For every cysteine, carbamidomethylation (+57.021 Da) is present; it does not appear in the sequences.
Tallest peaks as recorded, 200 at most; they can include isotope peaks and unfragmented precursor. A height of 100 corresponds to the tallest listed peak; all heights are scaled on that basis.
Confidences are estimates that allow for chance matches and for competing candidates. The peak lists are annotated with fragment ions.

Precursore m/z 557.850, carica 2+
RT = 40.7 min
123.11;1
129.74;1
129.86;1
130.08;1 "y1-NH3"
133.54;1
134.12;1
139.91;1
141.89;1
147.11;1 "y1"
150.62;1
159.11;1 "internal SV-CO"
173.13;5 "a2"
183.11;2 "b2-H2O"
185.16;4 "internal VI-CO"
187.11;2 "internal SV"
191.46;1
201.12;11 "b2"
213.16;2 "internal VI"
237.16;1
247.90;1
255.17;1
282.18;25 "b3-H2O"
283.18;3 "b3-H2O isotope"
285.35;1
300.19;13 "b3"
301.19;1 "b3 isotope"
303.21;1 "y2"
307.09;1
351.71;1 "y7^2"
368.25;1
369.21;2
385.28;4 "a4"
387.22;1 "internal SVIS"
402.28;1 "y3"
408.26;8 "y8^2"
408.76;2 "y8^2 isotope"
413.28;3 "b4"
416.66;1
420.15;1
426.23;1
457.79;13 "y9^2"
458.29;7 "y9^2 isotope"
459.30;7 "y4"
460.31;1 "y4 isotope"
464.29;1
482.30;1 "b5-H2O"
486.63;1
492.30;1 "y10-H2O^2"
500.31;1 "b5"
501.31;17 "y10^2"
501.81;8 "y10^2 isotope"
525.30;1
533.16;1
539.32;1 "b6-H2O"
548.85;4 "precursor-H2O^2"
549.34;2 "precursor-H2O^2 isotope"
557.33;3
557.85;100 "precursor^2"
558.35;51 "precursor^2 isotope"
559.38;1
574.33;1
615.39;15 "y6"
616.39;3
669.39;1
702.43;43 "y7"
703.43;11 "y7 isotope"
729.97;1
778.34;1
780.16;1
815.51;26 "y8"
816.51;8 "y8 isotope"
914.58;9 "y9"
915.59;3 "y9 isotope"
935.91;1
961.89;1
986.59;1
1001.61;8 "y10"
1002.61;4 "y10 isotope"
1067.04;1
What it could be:
1. ISVISGVGVRK | 99%
Mods: none
Chemical formula: C49H91N15O14
Calculated mass: 1113.6870 Da
Intensity explained: 94%
Bonds covered: 9 of 10
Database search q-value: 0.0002
Protein's organism: Schizosaccharomyces pombe
Neutral mass: 1113.685 Da

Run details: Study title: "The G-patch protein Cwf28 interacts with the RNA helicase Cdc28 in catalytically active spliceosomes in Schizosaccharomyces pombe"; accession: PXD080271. The origin of the sample is Schizosaccharomyces pombe. The sample: strain: h- cwf28-TAP::KanMX4; genotype: Cwf28 C-terminally TAP-tagged; material: tandem affinity purification eluate from cells; treatment: bait: Cwf28-TAP; medium: YE + 5S, 32 °C; extract: tandem affinity purification, tryptic digest. Enzyme used for proteolysis: trypsin. Note that the data were acquired on LTQ Orbitrap Elite with HCD fragmentation.